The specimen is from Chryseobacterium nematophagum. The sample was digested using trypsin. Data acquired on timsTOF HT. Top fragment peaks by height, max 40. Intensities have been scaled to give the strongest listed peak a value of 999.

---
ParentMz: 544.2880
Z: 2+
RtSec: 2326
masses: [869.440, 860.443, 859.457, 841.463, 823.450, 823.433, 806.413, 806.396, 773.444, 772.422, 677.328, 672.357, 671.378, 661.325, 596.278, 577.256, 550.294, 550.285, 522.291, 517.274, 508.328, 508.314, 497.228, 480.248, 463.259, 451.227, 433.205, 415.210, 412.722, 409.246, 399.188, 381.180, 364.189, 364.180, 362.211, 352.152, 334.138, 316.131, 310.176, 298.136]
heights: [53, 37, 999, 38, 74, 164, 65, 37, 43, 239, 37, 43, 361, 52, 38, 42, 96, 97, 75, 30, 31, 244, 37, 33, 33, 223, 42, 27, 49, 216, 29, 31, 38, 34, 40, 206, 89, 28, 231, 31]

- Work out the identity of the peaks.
  310.176 is y2 | 409.246 is y3 | 508.314 is y4 | 671.378 is y5 | 772.422 is y6 | 859.457 is y7 | 298.136 is b3-H2O | 399.188 is b4-H2O | 661.325 is b6-H2O | 334.138 is internal STY-H2O | 352.152 is internal STY | 364.189 is internal TYV | 463.259 is internal TYVV

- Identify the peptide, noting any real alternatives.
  {"DLSTYVVYK": "99%"}

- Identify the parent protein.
  T9SS C-terminal target domain-containing protein (D1632_11050, A0A3M7LD22), residues 152 to 160 (shared; other genes: 1).

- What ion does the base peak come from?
  The peak at m/z 859.457 is assigned to y7, which represents the last 7 residues (STYVVYK), charge 1+.